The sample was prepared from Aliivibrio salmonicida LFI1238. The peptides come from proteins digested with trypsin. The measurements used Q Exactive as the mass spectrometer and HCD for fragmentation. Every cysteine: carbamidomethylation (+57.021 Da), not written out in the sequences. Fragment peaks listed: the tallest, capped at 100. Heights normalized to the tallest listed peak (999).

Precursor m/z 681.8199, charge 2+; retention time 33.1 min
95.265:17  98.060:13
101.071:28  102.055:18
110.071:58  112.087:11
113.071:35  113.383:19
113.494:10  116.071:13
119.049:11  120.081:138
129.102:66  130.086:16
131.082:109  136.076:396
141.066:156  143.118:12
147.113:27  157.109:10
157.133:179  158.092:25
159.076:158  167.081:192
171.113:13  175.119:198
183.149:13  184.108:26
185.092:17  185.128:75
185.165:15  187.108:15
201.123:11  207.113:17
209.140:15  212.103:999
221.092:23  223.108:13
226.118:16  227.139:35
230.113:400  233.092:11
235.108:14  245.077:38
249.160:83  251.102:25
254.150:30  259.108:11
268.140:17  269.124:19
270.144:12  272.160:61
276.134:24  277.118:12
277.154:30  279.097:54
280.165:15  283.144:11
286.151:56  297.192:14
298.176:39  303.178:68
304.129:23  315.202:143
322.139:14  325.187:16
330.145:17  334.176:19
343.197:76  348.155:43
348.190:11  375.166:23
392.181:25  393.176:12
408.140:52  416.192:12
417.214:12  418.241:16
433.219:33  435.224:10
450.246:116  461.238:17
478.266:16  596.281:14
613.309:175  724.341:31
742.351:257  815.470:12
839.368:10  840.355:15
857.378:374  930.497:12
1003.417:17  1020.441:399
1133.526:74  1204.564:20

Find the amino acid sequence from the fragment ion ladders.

The precursor ion at m/z 681.8199 carries charge 2+, so its neutral mass is 1361.625 Da.

y series read C-terminus first; origin at water plus a proton (19.018):
y1 175.119: +156.101 = R
y2 303.178: +128.059 = Q
y3 450.246: +147.068 = F
y4 613.309: +163.063 = Y
y5 742.351: +129.042 = E
y6 857.378: +115.027 = D
y7 1020.441: +163.063 = Y
y8 1133.526: +113.085 = L/I
y9 1204.564: +71.038 = A
Gap from the last y ion to MH+: 158.07 = a gap, perhaps A + S, or G + T

b ions: N-terminus first, starting mass one proton (1.007):
b2 159.076: +158.069 = a gap, perhaps A + S, or G + T
b3 230.113: +71.037 = A
b4 343.197: +113.084 = L/I

Together the steps give <158.069>ALYDEYFQR, with each open stretch written as its mass. L is written for L/I.

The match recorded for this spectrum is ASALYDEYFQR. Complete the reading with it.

The gap of 158.069 is AS, calculated 158.069.
Its calculated mass is 1361.625 Da, and the precursor gives 1361.625.

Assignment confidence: 99%
Matched peaks: 101.071 imm(Q), 102.055 imm(E), 112.087 imm(R-NH3), 120.081 imm(F), 131.082 a(2), 136.076 imm(Y), 141.066 b(2)-H2O, 157.109 y(1)-H2O, 157.133 internal AL-CO, 158.092 y(1)-NH3, 159.076 b(2), 175.119 y(1), 185.128 internal AL, 212.103 b(3)-H2O, 230.113 b(3), 245.077 internal DE, 249.160 internal LY-CO, 251.102 internal YD-CO, 254.150 internal SAL-H2O, 272.160 internal SAL, 276.134 internal FQ, 277.154 internal LY, 279.097 internal YD, 286.151 y(2)-NH3, 303.178 y(2), 315.202 a(4), 325.187 b(4)-H2O, 343.197 b(4), 348.190 internal ALY, 392.181 internal LYD, 408.140 internal YDE, 433.219 y(3)-NH3, 435.224 internal SALY, 450.246 y(3), 596.281 y(4)-NH3, 613.309 y(4), 724.341 y(5)-H2O, 742.351 y(5), 839.368 y(6)-H2O, 840.355 y(6)-NH3, 857.378 y(6), 1003.417 y(7)-NH3, 1020.441 y(7), 1133.526 y(8), 1204.564 y(9)